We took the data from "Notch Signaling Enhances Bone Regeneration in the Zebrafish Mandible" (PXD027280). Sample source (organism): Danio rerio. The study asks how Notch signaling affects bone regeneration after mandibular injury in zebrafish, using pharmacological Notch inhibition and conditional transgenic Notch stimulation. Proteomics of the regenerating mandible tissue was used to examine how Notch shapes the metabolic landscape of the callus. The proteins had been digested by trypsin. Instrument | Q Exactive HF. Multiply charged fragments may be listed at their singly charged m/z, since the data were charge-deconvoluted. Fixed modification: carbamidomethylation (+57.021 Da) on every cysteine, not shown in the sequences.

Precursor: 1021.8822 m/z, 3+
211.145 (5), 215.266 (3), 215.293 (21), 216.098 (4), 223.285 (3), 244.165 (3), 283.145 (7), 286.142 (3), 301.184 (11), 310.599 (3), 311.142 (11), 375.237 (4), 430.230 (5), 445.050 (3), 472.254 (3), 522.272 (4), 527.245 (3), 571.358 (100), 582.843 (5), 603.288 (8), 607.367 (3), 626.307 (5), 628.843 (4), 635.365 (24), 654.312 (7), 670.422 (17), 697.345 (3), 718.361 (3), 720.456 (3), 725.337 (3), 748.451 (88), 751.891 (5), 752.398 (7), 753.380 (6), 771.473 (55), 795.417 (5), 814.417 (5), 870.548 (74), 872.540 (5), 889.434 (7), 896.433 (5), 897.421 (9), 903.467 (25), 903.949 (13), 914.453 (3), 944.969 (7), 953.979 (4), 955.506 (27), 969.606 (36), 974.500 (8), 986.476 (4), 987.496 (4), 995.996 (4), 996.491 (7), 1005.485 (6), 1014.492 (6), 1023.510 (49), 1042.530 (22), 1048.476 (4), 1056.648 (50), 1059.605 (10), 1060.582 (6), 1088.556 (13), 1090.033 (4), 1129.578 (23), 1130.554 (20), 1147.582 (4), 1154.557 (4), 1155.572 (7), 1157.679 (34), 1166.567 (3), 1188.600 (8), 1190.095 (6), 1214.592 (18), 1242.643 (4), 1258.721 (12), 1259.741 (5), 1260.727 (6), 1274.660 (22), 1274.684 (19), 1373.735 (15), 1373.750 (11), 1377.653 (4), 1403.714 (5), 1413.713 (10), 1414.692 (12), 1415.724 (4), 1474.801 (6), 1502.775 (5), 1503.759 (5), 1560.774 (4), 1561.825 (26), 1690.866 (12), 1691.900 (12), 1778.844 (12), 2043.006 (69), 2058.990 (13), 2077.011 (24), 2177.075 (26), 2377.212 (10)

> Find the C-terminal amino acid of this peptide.
Arginine (R).

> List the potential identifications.
DRLHILPVDSQVESTDTTSVVTVPVSLR (near certain)

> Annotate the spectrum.
internal LP	211.15
internal SQ	216.10
y3	375.24
b4	522.27
internal PVDSQ	527.25
y5	571.36
a5	607.37
b11-H2O^2	628.84
b5	635.37
y6	670.42
a6	720.46
b6	748.45
b13^2	751.89
b13^2 13C	752.40
y7	771.47
b14^2	795.42
y8	870.55
b16^2	903.47
b17-H2O^2	944.97
b17^2	953.98
y9	969.61
b18-NH3^2	996.00
b18-NH3^2 13C	996.49
y10	1056.65
b9	1059.61
b20-H2O^2	1088.56
b10-NH3	1129.58
y11	1157.68
b22-H2O^2	1188.60
y12	1258.72
b11	1274.68
b12	1373.75
y14	1474.80
b13	1502.78
y15	1561.83
b15	1690.87
b19-H2O	2077.01
b20-NH3	2177.08
b22-NH3	2377.21

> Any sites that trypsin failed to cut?
The sequence shows 1: after R2.

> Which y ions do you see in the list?
y3, y5, y6, y7, y8, y9, y10, y11, y12, y14 and y15.